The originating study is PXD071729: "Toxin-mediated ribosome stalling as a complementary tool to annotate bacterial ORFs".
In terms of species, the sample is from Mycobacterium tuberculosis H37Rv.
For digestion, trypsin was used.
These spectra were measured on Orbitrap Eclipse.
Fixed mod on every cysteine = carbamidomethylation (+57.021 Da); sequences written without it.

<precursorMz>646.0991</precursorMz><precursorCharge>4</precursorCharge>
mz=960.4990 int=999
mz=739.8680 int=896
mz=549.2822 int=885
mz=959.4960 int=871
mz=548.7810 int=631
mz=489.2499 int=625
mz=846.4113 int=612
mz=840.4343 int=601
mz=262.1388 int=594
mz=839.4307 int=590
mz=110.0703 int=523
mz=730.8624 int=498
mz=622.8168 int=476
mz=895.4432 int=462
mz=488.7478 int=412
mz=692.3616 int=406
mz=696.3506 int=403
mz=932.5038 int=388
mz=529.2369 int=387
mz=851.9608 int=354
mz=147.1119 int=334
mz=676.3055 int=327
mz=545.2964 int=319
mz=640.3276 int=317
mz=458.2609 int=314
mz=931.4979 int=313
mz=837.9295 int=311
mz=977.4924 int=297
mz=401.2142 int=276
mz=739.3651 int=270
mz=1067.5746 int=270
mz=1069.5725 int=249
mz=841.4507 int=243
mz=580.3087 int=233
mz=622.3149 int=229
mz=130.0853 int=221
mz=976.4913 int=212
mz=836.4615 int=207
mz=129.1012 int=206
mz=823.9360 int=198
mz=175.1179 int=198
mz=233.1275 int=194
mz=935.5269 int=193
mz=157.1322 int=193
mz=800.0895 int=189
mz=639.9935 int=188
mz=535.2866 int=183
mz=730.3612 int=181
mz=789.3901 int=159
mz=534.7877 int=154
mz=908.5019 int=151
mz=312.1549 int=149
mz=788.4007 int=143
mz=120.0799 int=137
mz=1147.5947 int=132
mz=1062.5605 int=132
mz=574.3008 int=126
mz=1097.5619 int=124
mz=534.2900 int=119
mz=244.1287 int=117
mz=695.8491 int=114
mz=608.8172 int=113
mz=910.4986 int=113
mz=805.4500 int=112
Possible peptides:
  LAPYSYALGAEIKHPELDVIPER: tentative
Precursor neutral mass: 2580.367 Da
Interpreted peaks: 175.1179 y_1 +R; 401.2142 y_3 +PE; 1067.5746 y_9; 534.2900 y_9^2; 851.9608 y_15^2; 908.5019 y_16^2 +L; 976.4913 b_18-NH3^2; 157.1322 a_2; 110.0703 immonium H; 534.7877 y_9^2 M+1; 535.2866 y_9^2 M+2
Likely also present: RQEDFIGIHFFSPVDK/3 at m/z 645.66, with 147.1119 y_1; 262.1388 y_2; 458.2609 y_4; 529.2369 b_4; 545.2964 y_5; 676.3055 b_5; 692.3616 y_6; 789.3901 b_6; 839.4307 y_7; 846.4113 b_7; 959.4960 b_8